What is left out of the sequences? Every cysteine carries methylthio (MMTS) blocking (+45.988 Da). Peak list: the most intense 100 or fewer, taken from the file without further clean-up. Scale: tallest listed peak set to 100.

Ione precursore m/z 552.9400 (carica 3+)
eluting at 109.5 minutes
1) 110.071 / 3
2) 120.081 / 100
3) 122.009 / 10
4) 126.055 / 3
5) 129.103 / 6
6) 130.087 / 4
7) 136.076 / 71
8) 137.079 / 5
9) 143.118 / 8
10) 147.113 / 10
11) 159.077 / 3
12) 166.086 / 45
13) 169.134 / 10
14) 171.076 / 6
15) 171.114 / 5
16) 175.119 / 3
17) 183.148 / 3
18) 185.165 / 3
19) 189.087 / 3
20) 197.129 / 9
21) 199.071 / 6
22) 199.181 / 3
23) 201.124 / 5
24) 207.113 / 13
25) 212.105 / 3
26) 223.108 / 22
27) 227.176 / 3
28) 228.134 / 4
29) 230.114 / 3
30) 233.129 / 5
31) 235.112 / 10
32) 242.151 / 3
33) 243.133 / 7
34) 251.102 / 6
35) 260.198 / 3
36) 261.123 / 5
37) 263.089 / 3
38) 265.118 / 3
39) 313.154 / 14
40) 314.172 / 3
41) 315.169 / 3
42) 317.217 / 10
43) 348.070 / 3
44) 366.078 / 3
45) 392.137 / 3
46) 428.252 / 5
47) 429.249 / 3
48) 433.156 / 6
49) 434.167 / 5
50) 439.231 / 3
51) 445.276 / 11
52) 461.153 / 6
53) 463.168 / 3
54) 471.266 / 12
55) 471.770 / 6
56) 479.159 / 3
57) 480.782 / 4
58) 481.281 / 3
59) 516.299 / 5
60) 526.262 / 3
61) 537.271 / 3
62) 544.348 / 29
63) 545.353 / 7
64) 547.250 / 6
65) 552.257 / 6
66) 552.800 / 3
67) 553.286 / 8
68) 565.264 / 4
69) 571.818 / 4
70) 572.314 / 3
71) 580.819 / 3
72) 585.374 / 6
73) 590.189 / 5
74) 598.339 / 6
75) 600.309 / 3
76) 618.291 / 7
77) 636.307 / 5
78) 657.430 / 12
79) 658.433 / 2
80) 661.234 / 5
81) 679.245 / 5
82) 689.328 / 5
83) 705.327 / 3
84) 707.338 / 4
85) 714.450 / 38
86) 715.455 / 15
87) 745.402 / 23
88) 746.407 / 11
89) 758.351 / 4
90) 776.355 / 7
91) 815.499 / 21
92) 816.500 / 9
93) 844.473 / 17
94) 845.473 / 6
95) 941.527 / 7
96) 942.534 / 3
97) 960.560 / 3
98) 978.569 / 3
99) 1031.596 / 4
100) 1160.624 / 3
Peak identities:
y1 +K	147.113
y2 +L	260.198
y3 +G	317.217
y4 +Q	445.276
y5 +V	544.348
y6 +I	657.430
y7 +G	714.450
y8 +T	815.499
y9 +Y	978.569
b3 +ESC	366.078
b4 +L	479.159
b6 +EA	679.245
y1-H2O	129.103
y1-NH3	130.087
y4-NH3	428.252
y9-H2O	960.560
y9-H2O++	480.782
y10-H2O	1031.596
y10-H2O++	516.299
y11-H2O	1160.624
y11-H2O++	580.819
b2-H2O	199.071
b3-H2O	348.070
b4-H2O	461.153
b5-H2O	590.189
b6-H2O	661.234
a2	189.087
int(LEA)	314.172
int(CLEA)	463.168
imm Y	136.076
imm Y M+1	137.079
y9-H2O++ M+1	481.281
y5 M+1	545.353
y6 M+1	658.433
y7 M+1	715.455
y8 M+1	816.500
Putative IDs:
* ESCLEAYTGIVQGLK	99%
Formula: C71H117N17O24S2; Theoretical neutral mass: 1655.7899 Da; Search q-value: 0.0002; Organism: Rattus norvegicus; Measured neutral mass: 1655.798 Da; Stretches of unproven order: E1-C3, E5-A6

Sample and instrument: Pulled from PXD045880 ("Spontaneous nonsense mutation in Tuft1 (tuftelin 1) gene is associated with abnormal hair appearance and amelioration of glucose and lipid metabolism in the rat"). The material is from Rattus norvegicus. The sample: strain: BXH6 recombinant inbred; material: liver; genotype: wild type. The enzyme used for digestion was trypsin. Instrument: Orbitrap Exploris 480, HCD.